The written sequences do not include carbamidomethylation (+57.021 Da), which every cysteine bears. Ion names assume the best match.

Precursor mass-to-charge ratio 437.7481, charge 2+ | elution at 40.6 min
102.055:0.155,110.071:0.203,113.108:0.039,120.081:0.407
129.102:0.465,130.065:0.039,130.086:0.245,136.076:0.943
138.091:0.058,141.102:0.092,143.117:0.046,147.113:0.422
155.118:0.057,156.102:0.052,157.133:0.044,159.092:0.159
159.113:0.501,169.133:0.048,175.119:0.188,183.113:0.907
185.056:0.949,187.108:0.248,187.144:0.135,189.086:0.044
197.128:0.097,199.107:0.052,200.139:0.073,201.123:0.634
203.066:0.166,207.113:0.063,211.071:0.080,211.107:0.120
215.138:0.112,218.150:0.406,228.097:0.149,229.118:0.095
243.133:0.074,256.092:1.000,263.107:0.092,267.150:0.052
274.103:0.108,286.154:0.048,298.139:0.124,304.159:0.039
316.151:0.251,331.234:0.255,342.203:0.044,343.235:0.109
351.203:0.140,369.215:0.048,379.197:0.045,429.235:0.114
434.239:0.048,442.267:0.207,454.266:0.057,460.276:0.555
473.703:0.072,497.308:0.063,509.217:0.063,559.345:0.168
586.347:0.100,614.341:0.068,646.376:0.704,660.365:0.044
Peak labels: 147.113 (y1), 218.150 (y2), 331.234 (y3), 460.276 (y4), 559.345 (y5), 646.376 (y6), 229.118 (b2), 316.151 (b3), 129.102 (y1-H2O), 130.086 (y1-NH3), 200.139 (y2-H2O), 442.267 (y4-H2O), 211.107 (b2-H2O), 298.139 (b3-H2O), 102.055 (a1), 201.123 (a2), 429.235 (parent-NH3++), 342.203 (internal VEL)
Leading candidate: EVSVELAK, 0.99
Molecular formula: C38H67N9O14 | Theoretical neutral mass: 873.4807 Da | Bond coverage: 6 of 7 | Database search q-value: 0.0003 | Species: Homo sapiens | Measured neutral mass: 873.482 Da

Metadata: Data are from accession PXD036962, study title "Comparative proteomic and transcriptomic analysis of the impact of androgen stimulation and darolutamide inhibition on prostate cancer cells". The sample was sourced from Homo sapiens. Conditions of this sample: strain: VCaP; material: prostate cancer cell line. The sample was digested using trypsin. The peptide ions were fragmented by HCD; the mass spectrometer was Q Exactive Plus.